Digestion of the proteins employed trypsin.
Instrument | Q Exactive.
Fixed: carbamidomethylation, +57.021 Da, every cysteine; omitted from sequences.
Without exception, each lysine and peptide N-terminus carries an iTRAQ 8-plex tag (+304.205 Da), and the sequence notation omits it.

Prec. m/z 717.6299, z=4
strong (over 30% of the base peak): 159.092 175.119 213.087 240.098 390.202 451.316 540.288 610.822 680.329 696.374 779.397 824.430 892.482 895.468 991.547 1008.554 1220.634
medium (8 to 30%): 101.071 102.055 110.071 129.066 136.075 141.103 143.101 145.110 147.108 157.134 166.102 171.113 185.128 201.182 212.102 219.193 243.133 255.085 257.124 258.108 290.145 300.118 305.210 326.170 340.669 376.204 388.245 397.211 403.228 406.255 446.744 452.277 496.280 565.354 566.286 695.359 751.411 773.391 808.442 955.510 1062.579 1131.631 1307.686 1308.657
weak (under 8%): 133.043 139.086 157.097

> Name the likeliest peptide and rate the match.
1. TCNVLVALEQQSPDIAQGVHLDR | firm, 99%

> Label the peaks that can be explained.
[(779.397, "b4"), (680.329, "b3"), (892.482, "b5"), (895.468, "y8"), (1220.634, "y11"), (696.374, "y6"), (240.098, "internal EQ-H2O"), (175.119, "y1"), (213.087, "internal PD"), (540.288, "y4"), (991.547, "b6"), (610.822, "y11^2+"), (824.430, "y7"), (1008.554, "y9"), (110.071, "immonium H"), (1062.579, "b7"), (101.071, "immonium Q"), (157.134, "internal AL-CO"), (102.055, "immonium E"), (300.118, "internal SPD"), (403.228, "y3"), (406.255, "b1"), (185.128, "internal AL"), (257.124, "internal QQ"), (258.108, "internal EQ"), (305.210, "whole tag"), (326.170, "internal PDI"), (290.145, "y2"), (566.286, "b2"), (773.391, "y14-H2O^2+"), (171.113, "internal VA"), (243.133, "internal LE"), (157.097, "internal GV"), (133.043, "immonium C(cam)")]